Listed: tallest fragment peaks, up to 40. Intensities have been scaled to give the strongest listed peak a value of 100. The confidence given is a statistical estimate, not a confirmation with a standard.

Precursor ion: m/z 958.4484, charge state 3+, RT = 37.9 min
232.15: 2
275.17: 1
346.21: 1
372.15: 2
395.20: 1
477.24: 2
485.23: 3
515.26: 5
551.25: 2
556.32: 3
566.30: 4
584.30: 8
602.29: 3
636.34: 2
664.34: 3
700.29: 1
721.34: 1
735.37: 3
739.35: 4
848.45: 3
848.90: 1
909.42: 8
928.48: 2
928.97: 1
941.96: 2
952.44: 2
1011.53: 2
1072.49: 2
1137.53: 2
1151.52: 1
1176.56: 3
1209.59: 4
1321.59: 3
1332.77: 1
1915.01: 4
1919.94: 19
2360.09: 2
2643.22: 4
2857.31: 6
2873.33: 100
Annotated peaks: 515.26 = y(5); 602.29 = y(6); 739.35 = y(7); 477.24 = y(9)^2; 1209.59 = y(12); 848.90 = y(15)^2; 1321.59 = b(23)^2; 721.34 = y(7)-18; 952.44 = prec-18^3; 2873.33 = prec
Putative peptide: NLTDADREYVWWDGAQTLHSPADGR
Probability: 0.90
Chemical formula: C125H181N37O42
Precursor error: +2.4 ppm
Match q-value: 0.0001
From protein: TonB-dependent receptor (CCNA_01859, A0A0H3C8C8)
Protein positions: 643-667
Protein's organism: Caulobacter vibrioides
Observed mass: 2872.323 Da
Residues the ladder does not order: N1-V10, W11-D13, G14-Q16, T17-L18, P21-D23, G24-R25

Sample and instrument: Source species: Caulobacter vibrioides NA1000. Sample details: strain: NA1000; material: whole cells. Enzyme used for proteolysis: trypsin. Measurements were performed with timsTOF Pro as the instrument.